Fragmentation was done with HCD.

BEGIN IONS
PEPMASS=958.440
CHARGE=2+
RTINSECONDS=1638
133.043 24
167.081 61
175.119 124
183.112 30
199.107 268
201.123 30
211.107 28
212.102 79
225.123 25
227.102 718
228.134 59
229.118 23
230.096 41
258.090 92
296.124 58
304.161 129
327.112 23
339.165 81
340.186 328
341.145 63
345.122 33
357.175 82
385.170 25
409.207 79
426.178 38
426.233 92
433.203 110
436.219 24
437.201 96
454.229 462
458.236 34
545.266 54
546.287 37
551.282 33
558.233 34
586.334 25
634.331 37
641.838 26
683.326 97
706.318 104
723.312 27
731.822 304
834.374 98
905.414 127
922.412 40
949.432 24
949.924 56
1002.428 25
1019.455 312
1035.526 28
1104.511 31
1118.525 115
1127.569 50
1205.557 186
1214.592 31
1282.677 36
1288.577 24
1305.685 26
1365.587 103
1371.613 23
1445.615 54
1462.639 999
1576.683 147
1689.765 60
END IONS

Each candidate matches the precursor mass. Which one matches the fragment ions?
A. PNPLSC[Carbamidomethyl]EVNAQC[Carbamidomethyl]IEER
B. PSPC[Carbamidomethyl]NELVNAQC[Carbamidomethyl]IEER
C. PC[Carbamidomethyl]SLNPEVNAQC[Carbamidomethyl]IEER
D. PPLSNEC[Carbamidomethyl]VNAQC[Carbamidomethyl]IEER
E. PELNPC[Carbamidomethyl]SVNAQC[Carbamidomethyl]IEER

Best fit: E
Matched b and y fragment ions: 10 for A, 9 for B, 11 for C, 9 for D and 19 for E.

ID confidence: confident, 99%
Assignments: 133.043 is C(cam) immonium; 175.119 is y1; 199.107 is a2; 212.102 is int NP; 227.102 is b2; 228.134 is int LN; 230.096 is int PC[Carbamidomethyl]-CO; 258.090 is int PC[Carbamidomethyl]; 304.161 is y2; 327.112 is int PC[Carbamidomethyl]S-H2O; 339.165 is int ELN-H2O; 340.186 is b3; 345.122 is int PC[Carbamidomethyl]S; 357.175 is int ELN; 426.233 is a4; 433.203 is y3; 436.219 is b4-H2O; 437.201 is b4-NH3; 454.229 is b4; 546.287 is y4; 551.282 is b5; 558.233 is int PC[Carbamidomethyl]SVN; 706.318 is y5; 723.312 is y12-NH3^2; 731.822 is y12^2; 834.374 is y6; 905.414 is y7; 949.432 is parent-H2O^2; 949.924 is parent-NH3^2; 1002.428 is y8-NH3; 1019.455 is y8; 1118.525 is y9; 1205.557 is y10; 1365.587 is y11; 1445.615 is y12-NH3; 1462.639 is y12; 1576.683 is y13; 1689.765 is y14